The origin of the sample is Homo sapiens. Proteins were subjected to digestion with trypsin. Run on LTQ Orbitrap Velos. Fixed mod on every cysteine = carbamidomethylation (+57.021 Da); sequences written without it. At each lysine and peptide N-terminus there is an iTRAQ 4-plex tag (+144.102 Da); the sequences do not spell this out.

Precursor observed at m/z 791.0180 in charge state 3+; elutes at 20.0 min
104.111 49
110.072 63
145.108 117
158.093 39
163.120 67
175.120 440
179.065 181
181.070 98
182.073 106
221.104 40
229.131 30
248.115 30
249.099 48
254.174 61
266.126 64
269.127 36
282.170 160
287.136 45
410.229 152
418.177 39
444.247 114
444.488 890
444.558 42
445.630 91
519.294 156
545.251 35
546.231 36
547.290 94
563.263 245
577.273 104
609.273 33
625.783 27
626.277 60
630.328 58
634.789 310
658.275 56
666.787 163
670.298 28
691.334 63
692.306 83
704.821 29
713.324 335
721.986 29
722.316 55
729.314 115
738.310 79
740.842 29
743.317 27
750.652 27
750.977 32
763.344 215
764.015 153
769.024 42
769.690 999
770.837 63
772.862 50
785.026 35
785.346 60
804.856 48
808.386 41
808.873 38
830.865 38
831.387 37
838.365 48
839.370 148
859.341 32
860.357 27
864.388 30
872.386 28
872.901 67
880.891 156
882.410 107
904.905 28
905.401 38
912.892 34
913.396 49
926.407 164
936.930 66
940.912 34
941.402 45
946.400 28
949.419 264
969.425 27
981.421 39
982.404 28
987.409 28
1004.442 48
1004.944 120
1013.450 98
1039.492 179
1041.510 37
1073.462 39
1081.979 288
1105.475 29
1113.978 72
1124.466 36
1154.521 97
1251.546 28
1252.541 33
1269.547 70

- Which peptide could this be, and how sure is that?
  HQHM[Oxidation]HDRDDLYAEQMER [very high]

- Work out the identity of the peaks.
  y1 = 175.120; y4 = 563.263; y5 = 692.306; y6 = 763.344; y7 = 926.407; y8 = 1039.492; y9 = 1154.521; y10 = 1269.547; y11 2+ = 713.324; y12 2+ = 770.837; y13 2+ = 839.370; y14 2+ = 912.892; y15 2+ = 981.421; b1 = 282.170; b2 = 410.229; b3 = 547.290; b5 = 831.387; b8 2+ = 609.273; b9 2+ = 666.787; b11 2+ = 804.856; b13 2+ = 904.905; y1-NH3 = 158.093; y2-NH3 = 287.136; y3-NH3 = 418.177; y4-H2O = 545.251; y4-NH3 = 546.231; y10-H2O = 1251.546; y10-H2O 2+ = 626.277; y11-NH3 2+ = 704.821; y13-NH3 2+ = 830.865; y14-CH4SO 2+ = 880.891; y15-CH4SO 2+ = 949.419; b4-CH4SO = 630.328; b6-CH4SO = 882.410; b9-NH3 2+ = 658.275; a1 = 254.174; a3 = 519.294; precursor-CH4SO 3+ = 769.690; precursor-H2O 3+ = 785.026; precursor-NH3 3+ = 785.346; imm H = 110.072; intact tag = 145.108; b13 2+ M+1 = 905.401; y14 2+ M+1 = 913.396; y10-H2O M+1 = 1252.541

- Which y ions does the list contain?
  y1, y4, y5, y6, y7, y8, y9, y10, y11, y12, y13, y14 and y15.

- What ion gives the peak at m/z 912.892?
  What appears at m/z 912.892 is y14 2+, namely the last 14 residues (MHDRDDLYAEQMER), charge 2+.

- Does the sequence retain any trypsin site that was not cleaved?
  The number of missed sites is 1: after R7.

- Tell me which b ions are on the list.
  b1, b2, b3, b5, b8, b9, b11 and b13.